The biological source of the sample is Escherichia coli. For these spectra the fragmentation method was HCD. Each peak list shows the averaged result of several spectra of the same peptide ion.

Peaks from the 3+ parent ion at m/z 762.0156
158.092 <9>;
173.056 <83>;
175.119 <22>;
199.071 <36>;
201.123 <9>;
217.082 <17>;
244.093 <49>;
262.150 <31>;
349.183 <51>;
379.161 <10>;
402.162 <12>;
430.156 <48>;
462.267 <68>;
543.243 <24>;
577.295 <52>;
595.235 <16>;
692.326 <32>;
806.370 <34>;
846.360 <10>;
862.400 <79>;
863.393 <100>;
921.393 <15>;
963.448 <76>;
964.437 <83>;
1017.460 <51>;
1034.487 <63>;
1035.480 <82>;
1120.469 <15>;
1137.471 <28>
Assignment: N(+0.98)GAN(+0.98)AIYSGASEIATGNNDLSSR
Match confidence: firm, 98%
Molecular formula: C92H146N28O40; Source protein: Methyl-accepting chemotaxis protein I (tsr, P02942); Stretches of unproven order: N1-G2, N4-A5, Y7-A10, S11-E12, G16-N18
Ions assigned: 175.119 [y1]; 262.150 [y2]; 349.183 [y3]; 462.267 [y4]; 577.295 [y5]; 862.400 [y8]; 963.448 [y9]; 1034.487 [y10]; 173.056 [b2]; 244.093 [b3]; 430.156 [b5]; 543.243 [b6]; 921.393 [b10]; 1137.471 [b12]; 158.092 [y1-NH3]; 1017.460 [y10-NH3]; 402.162 [a5]; 199.071 [internal-SE-H2O]; 201.123 [internal-LS]; 217.082 [internal-SE]; 379.161 [internal-YSGA]; 964.437 [y9 13C]